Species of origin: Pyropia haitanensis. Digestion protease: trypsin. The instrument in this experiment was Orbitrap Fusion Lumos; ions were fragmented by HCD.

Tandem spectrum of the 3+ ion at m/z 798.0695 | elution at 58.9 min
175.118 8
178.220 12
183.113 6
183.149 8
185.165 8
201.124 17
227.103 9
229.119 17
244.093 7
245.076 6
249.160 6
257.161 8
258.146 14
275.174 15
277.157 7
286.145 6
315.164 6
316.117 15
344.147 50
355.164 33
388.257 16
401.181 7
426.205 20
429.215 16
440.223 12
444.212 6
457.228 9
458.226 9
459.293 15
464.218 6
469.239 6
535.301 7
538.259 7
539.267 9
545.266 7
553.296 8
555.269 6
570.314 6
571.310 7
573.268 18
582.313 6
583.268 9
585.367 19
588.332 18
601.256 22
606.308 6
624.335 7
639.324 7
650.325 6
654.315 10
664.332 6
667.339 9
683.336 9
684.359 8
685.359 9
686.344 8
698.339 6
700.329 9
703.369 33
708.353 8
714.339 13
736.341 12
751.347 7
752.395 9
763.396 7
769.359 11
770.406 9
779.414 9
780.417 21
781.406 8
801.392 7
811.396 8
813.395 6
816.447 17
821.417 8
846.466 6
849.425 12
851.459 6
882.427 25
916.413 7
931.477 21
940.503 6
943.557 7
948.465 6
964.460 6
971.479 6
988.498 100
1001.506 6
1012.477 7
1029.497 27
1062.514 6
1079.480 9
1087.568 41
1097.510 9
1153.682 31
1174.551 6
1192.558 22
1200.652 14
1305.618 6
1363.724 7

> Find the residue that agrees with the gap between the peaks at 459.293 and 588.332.
Difference 129.039, in line with glutamate (E) (residue mass 129.043).

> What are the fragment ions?
275.17 y2; 388.26 y3; 459.29 y4; 588.33 y5; 703.37 y6; 816.45 y7; 931.48 y8; 988.50 y9; 1087.57 y10; 1200.65 y11; 1363.72 y12; 229.12 b2; 344.15 b3; 457.23 b4; 683.34 b6; 811.40 b7; 882.43 b8; 1029.50 b9; 1192.56 b10; 1305.62 b11; 257.16 y2-H2O; 258.15 y2-NH3; 571.31 y5-NH3; 685.36 y6-H2O; 686.34 y6-NH3; 971.48 y9-NH3; 1012.48 b9-NH3; 1174.55 b10-H2O; 201.12 a2; 227.10 internal PE; 245.08 internal DE; 249.16 internal YL-CO; 277.16 internal YL; 316.12 internal DEA; 355.16 internal PEQ; 573.27 internal PEQAF

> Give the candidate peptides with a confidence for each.
LDDLPEQAFYLVGDIDEAIQK
Probability correct: 0.99
Other possibilities: nothing close

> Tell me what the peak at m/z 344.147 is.
At m/z 344.147 the ion is b3, which denotes the first 3 residues (LDD), charge 1+.

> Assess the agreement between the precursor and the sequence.
The mass error is +0.9 ppm, as the calculated m/z is 798.0688.

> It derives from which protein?
ATP synthase subunit beta, chloroplastic (atpB, Q1XDM8, Pyropia yezoensis), residues 449 to 469; the same sequence is also encoded elsewhere (other genes: 1).

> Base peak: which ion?
For m/z 988.498, the assignment is y9: the last 9 residues (GDIDEAIQK), charge 1+.